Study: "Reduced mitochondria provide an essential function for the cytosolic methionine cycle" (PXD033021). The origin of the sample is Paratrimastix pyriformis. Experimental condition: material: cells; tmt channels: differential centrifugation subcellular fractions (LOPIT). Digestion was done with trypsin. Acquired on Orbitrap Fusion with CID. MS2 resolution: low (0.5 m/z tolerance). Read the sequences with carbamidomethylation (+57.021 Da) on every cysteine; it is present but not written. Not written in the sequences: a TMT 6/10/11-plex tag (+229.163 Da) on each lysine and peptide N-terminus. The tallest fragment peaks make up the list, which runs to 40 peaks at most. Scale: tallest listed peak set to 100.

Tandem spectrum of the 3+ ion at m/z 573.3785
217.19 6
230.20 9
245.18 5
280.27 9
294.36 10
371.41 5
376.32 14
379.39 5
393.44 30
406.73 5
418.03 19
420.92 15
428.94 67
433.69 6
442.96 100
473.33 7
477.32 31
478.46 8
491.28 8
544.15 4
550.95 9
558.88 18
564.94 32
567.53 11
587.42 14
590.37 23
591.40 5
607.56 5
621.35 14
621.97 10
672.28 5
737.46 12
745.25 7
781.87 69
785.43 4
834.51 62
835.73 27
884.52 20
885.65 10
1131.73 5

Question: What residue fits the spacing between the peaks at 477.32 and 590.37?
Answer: A difference of 113.05 is observed; it matches leucine or isoleucine (L/I), residue mass 113.08.

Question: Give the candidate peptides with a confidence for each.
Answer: KPTVPFLTK - confident

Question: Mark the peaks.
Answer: y1 at 376.32; y2 at 477.32; y3 at 590.37; y4 at 737.46; y5 at 834.51; y5^2 at 418.03; y8 at 1131.73; b1 at 587.42; b1^2 at 294.36; b3 at 785.43; b3^2 at 393.44; b4 at 884.52; b4^2 at 442.96; b5^2 at 491.28; b6^2 at 564.94; b7^2 at 621.35; b4-H2O^2 at 433.69; precursor-H2O^3 at 567.53; y2 iso1 at 478.46; y3 iso1 at 591.40; b4 iso1 at 885.65

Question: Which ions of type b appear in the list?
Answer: b1, b3, b4, b5, b6 and b7.